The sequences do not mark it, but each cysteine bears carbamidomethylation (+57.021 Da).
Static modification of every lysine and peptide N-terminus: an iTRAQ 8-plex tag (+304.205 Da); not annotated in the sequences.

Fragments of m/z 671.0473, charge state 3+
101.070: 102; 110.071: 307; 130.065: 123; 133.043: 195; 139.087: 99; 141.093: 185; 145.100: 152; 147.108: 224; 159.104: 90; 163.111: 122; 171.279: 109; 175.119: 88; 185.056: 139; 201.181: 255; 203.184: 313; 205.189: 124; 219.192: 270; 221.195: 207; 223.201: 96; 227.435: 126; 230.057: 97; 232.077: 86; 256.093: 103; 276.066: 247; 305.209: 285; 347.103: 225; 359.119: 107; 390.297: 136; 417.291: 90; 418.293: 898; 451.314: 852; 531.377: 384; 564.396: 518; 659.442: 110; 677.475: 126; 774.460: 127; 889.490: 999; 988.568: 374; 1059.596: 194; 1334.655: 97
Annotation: 451.314 = y1+ +K | 564.396 = y2+ +I | 677.475 = y3+ +I | 418.293 = b1+ +I | 531.377 = b2+ +L | 659.442 = b3+ +Q | 774.460 = b4+ +D | 889.490 = b5+ +D | 988.568 = b6+ +V | 1059.596 = b7+ +A | 1334.655 = b9+ +CD | 390.297 = a1+ | 276.066 = int(CD) | 359.119 = int(QDD) | 101.070 = imm. Q | 133.043 = imm. C(cam) | 305.209 = cleaved tag
Top hit: ILQDDVACDIIK, almost certain
PTMs: only the fixed ones; Formula: C74[13C]14H151N21[15N]2O27S; Calculated mass: 2010.1281 Da; Mass error: -4.0 ppm; Matched intensity: 61%; Cleavages seen: 10 of 11; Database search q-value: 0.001; Observed mass: 2010.120 Da

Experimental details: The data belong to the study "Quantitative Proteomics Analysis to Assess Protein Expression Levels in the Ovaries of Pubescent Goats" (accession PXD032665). Taxon: Capra hircus. Sample details: strain: Anhui white goat; material: ovary; itraq mix: prepubertal and pubertal ovaries. Proteolysis: trypsin. Data were collected on Q Exactive HF.